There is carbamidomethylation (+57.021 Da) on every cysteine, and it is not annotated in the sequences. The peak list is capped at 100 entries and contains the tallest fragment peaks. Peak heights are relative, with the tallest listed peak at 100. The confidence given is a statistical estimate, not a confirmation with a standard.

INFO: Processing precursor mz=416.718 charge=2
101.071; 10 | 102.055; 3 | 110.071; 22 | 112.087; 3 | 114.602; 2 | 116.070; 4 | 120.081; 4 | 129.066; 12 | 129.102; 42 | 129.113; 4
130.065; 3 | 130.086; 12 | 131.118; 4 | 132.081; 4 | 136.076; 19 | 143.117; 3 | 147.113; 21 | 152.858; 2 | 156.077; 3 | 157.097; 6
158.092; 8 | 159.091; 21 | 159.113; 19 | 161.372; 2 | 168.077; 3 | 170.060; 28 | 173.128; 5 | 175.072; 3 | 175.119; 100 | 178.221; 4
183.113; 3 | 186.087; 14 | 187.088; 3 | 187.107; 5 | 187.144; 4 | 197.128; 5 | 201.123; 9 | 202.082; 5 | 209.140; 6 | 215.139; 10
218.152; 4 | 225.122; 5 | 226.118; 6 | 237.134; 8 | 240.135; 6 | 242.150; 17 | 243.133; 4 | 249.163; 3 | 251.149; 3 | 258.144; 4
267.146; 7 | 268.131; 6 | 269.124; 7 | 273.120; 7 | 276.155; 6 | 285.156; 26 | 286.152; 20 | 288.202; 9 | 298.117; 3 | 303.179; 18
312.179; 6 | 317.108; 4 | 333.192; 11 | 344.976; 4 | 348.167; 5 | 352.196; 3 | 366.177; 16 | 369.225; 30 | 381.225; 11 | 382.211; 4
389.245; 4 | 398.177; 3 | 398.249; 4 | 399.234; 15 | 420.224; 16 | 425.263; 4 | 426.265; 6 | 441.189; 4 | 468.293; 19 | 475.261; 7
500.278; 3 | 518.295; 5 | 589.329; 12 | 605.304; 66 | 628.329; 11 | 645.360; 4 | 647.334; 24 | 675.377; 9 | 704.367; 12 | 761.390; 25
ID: AGVGQSWK
Certainty: 99%
Next best: -
Theoretical neutral mass: 831.4239 Da
Bonds covered: 7 of 7
Source protein: Tissue factor (F3, P13726)
Protein positions: 280-287
Taxon: Homo sapiens
Stretches of unproven order: none
Identified fragments: 605.304 (y5+) | 129.102 (y1-H2O+) | 285.156 (b4+) | 761.390 (y7+) | 159.091 (immonium W) | 147.113 (y1+) | 420.224 (y3+) | 130.086 (y1-NH3+) | 129.066 (b2+) | 704.367 (y6+) | 333.192 (y2+) | 101.071 (a2+) | 267.146 (b4-H2O+) | 273.120 (internal GQS)

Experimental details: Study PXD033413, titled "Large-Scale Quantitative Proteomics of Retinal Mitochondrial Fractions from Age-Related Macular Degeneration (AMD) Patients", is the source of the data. The sample material stems from Homo sapiens. Sample details: material: retinal pigment epithelium, organelle-enriched fraction; clinical group: no AMD (Minnesota Grading System stage 1). The protease here was trypsin. For these measurements the instrument was Orbitrap Fusion Lumos.